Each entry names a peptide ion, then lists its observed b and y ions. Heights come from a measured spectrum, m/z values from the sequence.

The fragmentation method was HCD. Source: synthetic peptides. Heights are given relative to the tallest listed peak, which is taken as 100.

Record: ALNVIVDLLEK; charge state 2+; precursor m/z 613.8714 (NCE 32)
1042.614 <38> y9
928.571 <24> y8
838.503 <1> b8
829.503 <100> y7
716.419 <71> y6
617.350 <25> y5
511.324 <4> b5
502.324 <19> y4
398.240 <31> b4
389.239 <18> y3
299.171 <84> b3
276.155 <17> y2
185.128 <42> b2
147.113 <9> y1

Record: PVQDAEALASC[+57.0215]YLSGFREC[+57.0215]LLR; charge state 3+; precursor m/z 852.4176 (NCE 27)
1180.062 <100> y20 2+
1116.033 <86> y19 2+
1058.519 <49> y18 2+
1023.001 <58> y17 2+
958.479 <69> y16 2+
922.961 <45> y15 2+
866.419 <68> y14 2+
846.461 <35> y6
830.900 <37> y13 2+
824.415 <15> b8
787.384 <18> y12 2+
711.331 <16> b7
640.294 <15> b6
511.251 <21> b5
440.214 <29> b4
325.187 <39> b3
197.128 <54> b2
175.119 <11> y1

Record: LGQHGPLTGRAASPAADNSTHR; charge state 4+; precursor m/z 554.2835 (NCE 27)
857.935 <7> b18 2+
800.913 <60> b17 2+
800.365 <21> y7
743.400 <37> b16 2+
729.327 <29> y6
707.881 <100> b15 2+
701.014 <6> y21 3+
680.672 <4> b21 3+
639.321 <54> y19 3+
623.836 <91> b13 2+
614.300 <34> y5
601.303 <9> b19 3+
593.635 <38> y18 3+
590.305 <3> b6
580.320 <7> b12 2+
574.627 <10> y17 3+
534.278 <8> b17 3+
500.258 <33> y4
495.936 <4> b16 3+
493.252 <4> b5
484.731 <6> y9 2+
472.257 <7> b15 3+
436.230 <13> b4
416.227 <5> b13 3+
413.226 <23> y3
400.686 <25> y7 2+
365.167 <23> y6 2+
312.178 <9> y2
307.654 <24> y5 2+
299.171 <7> b3
250.632 <3> y4 2+
207.116 <3> y3 2+
175.119 <8> y1
171.113 <4> b2

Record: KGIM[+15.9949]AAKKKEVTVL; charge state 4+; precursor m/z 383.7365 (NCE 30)
844.507 <1> b8
716.412 <2> b7
651.384 <29> b12 2+
600.860 <28> b11 2+
551.326 <8> b10 2+
517.280 <7> b5
486.805 <3> b9 2+
467.615 <16> b13 3+
434.592 <16> b12 3+
400.909 <3> b11 3+
367.886 <2> b10 3+
299.208 <9> b3
231.170 <2> y2
223.625 <2> b4 2+
186.124 <4> b2
132.102 <100> y1

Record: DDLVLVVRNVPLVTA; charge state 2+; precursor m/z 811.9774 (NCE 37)
1333.784 <37> b12
1180.741 <31> y11
1123.647 <48> b10
1067.657 <18> y10
1024.579 <46> b9
968.589 <27> y9
910.536 <19> b8
556.298 <19> b5
500.308 <14> y5
443.214 <62> b4
344.145 <100> b3
290.171 <14> y3
231.061 <20> b2
191.103 <60> y2

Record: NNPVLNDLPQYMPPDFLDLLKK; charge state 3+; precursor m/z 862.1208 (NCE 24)
1704.903 <6> y14
1479.792 <4> y12
1399.667 <4> b12
1316.728 <8> y11
1268.627 <7> b11
1185.688 <80> y10
1178.635 <76> y20 2+
1130.108 <7> y19 2+
1105.564 <17> b10
1088.635 <11> y9
1080.574 <23> y18 2+
1024.032 <21> y17 2+
967.011 <6> y16 2+
909.497 <7> y15 2+
880.452 <9> b8
876.555 <3> y7
852.955 <32> y14 2+
767.368 <6> b7
658.868 <7> y11 2+
593.348 <100> y10 2+
538.298 <8> b5
501.376 <2> y4
425.214 <10> b4
326.146 <5> b3
229.093 <52> b2
147.113 <3> y1